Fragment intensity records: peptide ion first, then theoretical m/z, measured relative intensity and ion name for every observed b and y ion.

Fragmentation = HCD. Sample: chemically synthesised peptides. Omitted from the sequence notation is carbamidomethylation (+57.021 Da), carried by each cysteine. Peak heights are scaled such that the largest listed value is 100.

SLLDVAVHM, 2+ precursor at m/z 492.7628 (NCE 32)
150.058 1 y1
201.123 65 b2
229.115 8 y4++
287.117 100 y2
314.207 4 b3
386.186 16 y3
392.705 2 y7++
429.234 4 b4
457.223 19 y4
556.291 26 y5
671.318 39 y6
784.402 44 y7

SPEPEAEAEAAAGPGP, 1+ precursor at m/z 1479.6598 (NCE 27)
270.145 15 y3
327.166 21 y4
611.267 10 b6
740.310 24 b7
811.347 27 b8
940.389 51 b9
1011.427 55 b10
1082.464 79 b11
1153.501 100 b12
1166.532 18 y13
1210.522 70 b13
1364.596 16 b15

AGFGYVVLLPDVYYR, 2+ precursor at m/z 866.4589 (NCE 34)
175.119 17 y1
276.134 6 b3
333.156 22 b4
338.182 5 y2
496.219 22 b5
501.246 8 y3
595.287 20 b6
600.314 63 y4
694.356 7 b7
715.341 5 y5
807.440 4 b8
812.394 100 y6
925.478 57 y7
1038.562 76 y8
1137.630 90 y9
1236.699 53 y10
1399.762 7 y11
1456.783 8 y12

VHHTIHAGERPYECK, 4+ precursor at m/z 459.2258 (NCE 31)
147.113 14 y1
237.135 68 b2
307.143 36 y2
348.655 2 y5++
363.196 12 b6++
374.194 9 b3
380.200 3 b10+++
398.714 2 b7++
416.193 57 y10+++
426.705 2 y6++
436.186 3 y3
475.241 9 b4
487.570 5 y12+++
509.920 3 b13+++
519.737 28 y8++
533.256 100 y13+++
555.256 75 y9++
563.263 2 b14+++
578.943 18 y14+++
588.325 8 b5
623.785 48 y10++
680.327 17 y11++
696.302 11 y5
730.851 27 y12++
799.381 2 y13++
1038.467 8 y8
1109.504 8 y9

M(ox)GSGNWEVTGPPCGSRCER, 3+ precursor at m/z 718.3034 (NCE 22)
175.119 4 y1
205.064 32 b2
292.096 11 b3
354.166 3 y5++
463.161 8 b5
559.745 28 y9++
588.256 62 y10++
638.780 99 y11++
649.240 10 b6
688.314 74 y12++
752.835 100 y13++
778.282 4 b7
845.875 65 y14++
877.351 4 b8
902.896 18 y15++
931.407 76 y16++
974.923 36 y17++
978.399 4 b9
1003.434 32 y18++

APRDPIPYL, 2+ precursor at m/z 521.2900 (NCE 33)
132.102 5 y1
169.097 2 b2
269.143 3 b5++
295.165 14 y2
325.198 3 b3
325.685 2 b6++
374.211 12 b7++
392.218 29 y3
440.225 8 b4
537.278 7 b5
650.362 100 b6
910.478 7 b8

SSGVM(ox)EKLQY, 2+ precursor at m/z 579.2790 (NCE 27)
175.071 37 b2
182.081 92 y1
232.093 29 b3
310.140 21 y2
331.161 19 b4
368.171 3 b7++
414.202 24 y6++
423.224 11 y3
424.713 9 b8++
463.736 12 y7++
478.197 12 b5
488.742 22 b9++
492.247 3 y8++
535.763 24 y9++
551.319 13 y4
607.239 10 b6
680.361 29 y5
735.334 17 b7
827.397 100 y6
848.418 52 b8
926.465 48 y7
976.477 37 b9
983.487 32 y8
1070.519 50 y9

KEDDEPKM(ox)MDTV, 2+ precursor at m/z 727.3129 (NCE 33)
118.086 12 y1
219.134 69 y2
258.145 22 b2
334.161 6 y3
373.172 53 b3
465.201 6 y4
488.199 63 b4
495.216 8 b8++
560.736 29 b9++
612.237 6 y5
617.241 100 b5
618.250 92 b10++
668.773 27 b11++
714.294 20 b6
740.332 12 y6
837.384 71 y7
842.389 59 b7
966.427 12 y8
989.424 6 b8
1081.454 10 y9
1120.465 10 b9
1196.481 14 y10
1235.492 8 b10

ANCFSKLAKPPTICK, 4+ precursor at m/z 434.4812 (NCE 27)
147.113 13 y1
186.087 12 b2
307.143 11 y2
309.668 3 y5++
343.204 2 y9+++
346.118 3 b3
358.194 100 y6++
385.902 5 y10+++
414.913 10 y11+++
420.228 5 y3
422.241 9 y7++
457.760 7 y8++
463.936 11 y12+++
514.302 15 y9++
517.279 62 y13+++
521.275 6 y4
530.271 1 b14+++
555.293 56 y14+++
559.295 1 b10++
578.350 3 y10++
618.328 29 y5
621.866 10 y11++
695.400 16 y12++
715.381 52 y6
775.415 5 y13++
821.397 4 b7
843.476 3 y7
914.513 2 y8
1027.597 2 y9

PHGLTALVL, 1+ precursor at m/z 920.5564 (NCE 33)
235.119 100 b2
292.140 61 b3
405.224 46 b4
506.272 21 b5
577.309 91 b6
690.393 91 b7
789.462 50 b8
823.504 15 y8